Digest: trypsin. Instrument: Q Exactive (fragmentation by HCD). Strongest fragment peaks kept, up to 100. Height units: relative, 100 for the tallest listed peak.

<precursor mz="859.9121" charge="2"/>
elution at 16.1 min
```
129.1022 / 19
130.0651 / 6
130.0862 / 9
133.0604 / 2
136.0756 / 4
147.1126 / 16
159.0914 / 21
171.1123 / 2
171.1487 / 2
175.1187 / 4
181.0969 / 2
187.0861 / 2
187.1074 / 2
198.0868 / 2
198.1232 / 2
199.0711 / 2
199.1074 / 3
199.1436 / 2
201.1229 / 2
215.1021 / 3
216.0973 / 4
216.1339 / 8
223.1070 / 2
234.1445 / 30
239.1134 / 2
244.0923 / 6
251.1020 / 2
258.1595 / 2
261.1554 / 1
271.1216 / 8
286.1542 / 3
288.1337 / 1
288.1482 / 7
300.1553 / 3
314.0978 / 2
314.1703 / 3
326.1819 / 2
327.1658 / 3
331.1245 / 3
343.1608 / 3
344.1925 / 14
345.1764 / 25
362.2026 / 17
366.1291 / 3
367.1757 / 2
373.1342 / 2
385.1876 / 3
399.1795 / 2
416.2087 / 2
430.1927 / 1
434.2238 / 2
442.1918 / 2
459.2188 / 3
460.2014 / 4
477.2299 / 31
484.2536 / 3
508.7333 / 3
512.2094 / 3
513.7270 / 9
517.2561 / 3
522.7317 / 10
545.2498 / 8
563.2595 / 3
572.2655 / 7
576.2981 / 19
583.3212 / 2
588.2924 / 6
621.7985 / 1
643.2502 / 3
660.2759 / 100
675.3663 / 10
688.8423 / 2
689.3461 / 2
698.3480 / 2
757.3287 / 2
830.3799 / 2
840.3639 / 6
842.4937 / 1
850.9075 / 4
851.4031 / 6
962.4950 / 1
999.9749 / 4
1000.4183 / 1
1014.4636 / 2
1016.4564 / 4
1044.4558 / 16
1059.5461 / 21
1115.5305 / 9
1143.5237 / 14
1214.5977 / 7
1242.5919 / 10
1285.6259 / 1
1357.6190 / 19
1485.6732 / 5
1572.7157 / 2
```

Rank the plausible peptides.
MRQEDPTWVVDQSK
Confidence: almost certain
Could also be: none

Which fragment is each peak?
129.1022  y1-H2O
130.0862  y1-NH3
147.1126  y1
159.0914  immonium W
171.1123  int. PT-CO
171.1487  int. VV-CO
181.0969  int. PT-H2O
187.1074  int. VD-CO
198.0868  int. QS-H2O
199.1074  int. PT
199.1436  int. VV
215.1021  int. VD
216.0973  int. QS
216.1339  y2-H2O
234.1445  y2
244.0923  int. DQ
258.1595  int. WV-CO
271.1216  b2-NH3
286.1542  int. WV
288.1337  int. TW
288.1482  b2
314.1703  int. VVD
331.1245  int. DQS
343.1608  int. VDQ
344.1925  y3-H2O
345.1764  y3-NH3
362.2026  y3
367.1757  int. PTW-H2O
373.1342  int. QED
385.1876  int. PTW
399.1795  b3-NH3
416.2087  b3
430.1927  int. VDQS
459.2188  y4-H2O
460.2014  y4-NH3
477.2299  y4
484.2536  int. PTWV
513.7270  b8-H2O²⁺
517.2561  a4
522.7317  b8²⁺
545.2498  b4
563.2595  b9-H2O²⁺
572.2655  b9²⁺
576.2981  y5
583.3212  int. PTWVV
621.7985  b10²⁺
643.2502  b5-NH3
660.2759  b5
675.3663  y6
698.3480  int. PTWVVD
757.3287  b6
840.3639  b7-H2O
850.9075  p-H2O²⁺
851.4031  p-NH3²⁺
962.4950  y8
1016.4564  a8
1044.4558  b8
1059.5461  y9
1115.5305  a9
1143.5237  b9
1214.5977  a10
1242.5919  b10
1357.6190  b11
1485.6732  b12
1572.7157  b13

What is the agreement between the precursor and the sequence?
The deviation from the calculated m/z of 859.9120 is +0.2 ppm.